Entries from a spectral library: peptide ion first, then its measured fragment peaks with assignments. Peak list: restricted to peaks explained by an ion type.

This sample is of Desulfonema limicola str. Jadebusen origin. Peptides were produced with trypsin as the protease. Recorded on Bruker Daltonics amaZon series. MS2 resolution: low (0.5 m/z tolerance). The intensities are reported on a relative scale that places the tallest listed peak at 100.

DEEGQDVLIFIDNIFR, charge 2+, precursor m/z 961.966
549.53 10 y4+
664.52 31 y5+
755.37 5 b7-H2O+
773.47 14 b7+
777.60 19 y6+
869.53 5 b8-NH3+
886.50 19 b8+
924.65 88 y7+
981.63 13 b9-H2O+
999.55 100 b9+
1000.54 57 b9+ 13C
1037.73 79 y8+
1146.75 17 b10+
1150.88 6 y9+
1242.93 2 b11-NH3+
1259.78 20 b11+
1347.78 2 y11-NH3+
1374.77 10 b12+
Assignment confidence: 0.99